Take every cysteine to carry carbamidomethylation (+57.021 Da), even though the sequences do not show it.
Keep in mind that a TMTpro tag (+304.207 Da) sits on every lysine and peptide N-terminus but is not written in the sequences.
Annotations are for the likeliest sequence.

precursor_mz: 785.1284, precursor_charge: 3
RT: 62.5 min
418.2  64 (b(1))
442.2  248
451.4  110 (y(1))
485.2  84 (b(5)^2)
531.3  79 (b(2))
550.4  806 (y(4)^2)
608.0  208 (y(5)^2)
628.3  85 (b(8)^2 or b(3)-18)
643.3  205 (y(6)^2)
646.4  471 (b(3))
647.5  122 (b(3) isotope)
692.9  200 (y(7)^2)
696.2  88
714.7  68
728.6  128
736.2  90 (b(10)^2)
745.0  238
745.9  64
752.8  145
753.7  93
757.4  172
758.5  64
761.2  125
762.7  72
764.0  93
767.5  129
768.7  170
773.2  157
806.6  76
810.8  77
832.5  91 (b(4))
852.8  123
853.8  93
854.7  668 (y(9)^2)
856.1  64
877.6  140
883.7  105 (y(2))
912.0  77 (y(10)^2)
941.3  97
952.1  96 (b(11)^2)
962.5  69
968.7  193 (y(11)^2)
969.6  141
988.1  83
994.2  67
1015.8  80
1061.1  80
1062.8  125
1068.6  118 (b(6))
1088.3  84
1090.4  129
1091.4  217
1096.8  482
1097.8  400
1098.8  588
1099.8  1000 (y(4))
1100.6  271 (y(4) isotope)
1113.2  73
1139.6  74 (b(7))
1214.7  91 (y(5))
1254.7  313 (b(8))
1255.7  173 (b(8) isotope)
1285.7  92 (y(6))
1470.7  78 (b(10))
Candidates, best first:
* ILDWHVAN(deam)TDKK (prob. 0.99)
Chemical formula: C89[13C]21H176N20[15N]6O29
Theoretical neutral mass: 2352.3623 Da
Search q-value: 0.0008
Protein match: Transaldolase (TALDO1, P37837)
Position in protein: 193-204
Taxon: Homo sapiens
Observed mass: 2352.363 Da
Stretches of unproven order: T9-D10

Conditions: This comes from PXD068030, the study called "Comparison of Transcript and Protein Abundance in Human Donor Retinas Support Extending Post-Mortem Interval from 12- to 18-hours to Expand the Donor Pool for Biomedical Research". The biological source of the sample is Homo sapiens. Sample conditions: material: retina (macular punch inferior to fovea); mixed in multiplex: post-mortem interval 12 h and 18 h, 7 donors; fraction: high pH fraction 33% acetonitrile. The protein sample was treated with trypsin for digestion. Spectra were acquired by CID fragmentation; the instrument was Orbitrap Eclipse. MS2 resolution: low (0.5 m/z tolerance).